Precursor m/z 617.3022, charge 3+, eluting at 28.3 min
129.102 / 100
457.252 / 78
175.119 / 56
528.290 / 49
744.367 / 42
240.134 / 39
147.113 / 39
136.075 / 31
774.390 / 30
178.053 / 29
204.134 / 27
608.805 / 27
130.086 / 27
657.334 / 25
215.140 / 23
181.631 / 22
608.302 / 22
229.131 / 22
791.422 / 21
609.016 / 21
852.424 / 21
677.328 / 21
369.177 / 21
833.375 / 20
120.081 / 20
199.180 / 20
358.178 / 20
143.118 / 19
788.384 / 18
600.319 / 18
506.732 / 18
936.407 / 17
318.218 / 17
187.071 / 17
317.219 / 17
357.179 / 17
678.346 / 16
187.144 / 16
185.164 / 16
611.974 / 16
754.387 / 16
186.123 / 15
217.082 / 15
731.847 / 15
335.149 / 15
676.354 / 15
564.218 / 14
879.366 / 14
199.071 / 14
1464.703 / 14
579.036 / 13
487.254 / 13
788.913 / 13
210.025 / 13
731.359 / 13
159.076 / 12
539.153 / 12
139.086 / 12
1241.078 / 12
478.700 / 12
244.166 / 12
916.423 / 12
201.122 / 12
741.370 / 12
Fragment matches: imm. Y 136.075, y1 175.119, y4²⁺ 229.131, y4 457.252, y5 528.290, y6 657.334, b5 678.346, y7 744.367, b6 791.422
Peptide call: KVE(+57.02)YTLGEESEAPGQR 60% or K(+57.02)VEYTLGEESEAPGQR 5% or (+57.02)-KVEYTLGEESEAPGQR 5% or KVEYTLGEE(+57.02)SEAPGQR 5%
Measured neutral mass: 1848.885 Da

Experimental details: Sample organism: Mus musculus. The sample: material: keratinocytes; genotype: Cre-inducible TurboID-MAP3K1 transgenic. Cleavage enzyme: trypsin. Acquisition: HCD on Orbitrap Eclipse.